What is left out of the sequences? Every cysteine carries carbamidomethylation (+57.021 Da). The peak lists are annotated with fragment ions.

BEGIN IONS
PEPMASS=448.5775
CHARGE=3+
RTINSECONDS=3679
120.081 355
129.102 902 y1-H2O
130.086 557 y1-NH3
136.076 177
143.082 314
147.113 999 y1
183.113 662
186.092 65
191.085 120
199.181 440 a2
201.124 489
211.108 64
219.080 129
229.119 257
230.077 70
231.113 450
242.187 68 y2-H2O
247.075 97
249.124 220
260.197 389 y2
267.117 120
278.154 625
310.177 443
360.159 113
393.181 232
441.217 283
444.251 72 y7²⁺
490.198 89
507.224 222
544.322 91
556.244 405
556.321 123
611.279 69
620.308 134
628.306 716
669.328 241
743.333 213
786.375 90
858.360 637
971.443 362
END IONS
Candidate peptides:
  LIDDLRENDLK: 0.90
Modified residues: none; Calculated monoisotopic mass: 1342.7092 Da; Precursor mass error: +1.1 ppm; Backbone bonds with an ion: 3 of 10; Protein: UPF0371 protein FN1121 (FN1121, Q8REI1); Protein's organism: Fusobacterium nucleatum; Precursor neutral mass: 1342.711 Da

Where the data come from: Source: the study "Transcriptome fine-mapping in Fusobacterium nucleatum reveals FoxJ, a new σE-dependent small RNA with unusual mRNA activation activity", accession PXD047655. The sample comes from Fusobacterium nucleatum subsp. nucleatum ATCC 23726. Experimental condition: strain: ATCC 23726; material: cells; genome: NZ_CP028109.1. Enzymatic digestion was performed using trypsin. Peptides were fragmented with HCD and the spectra were recorded on Orbitrap Fusion.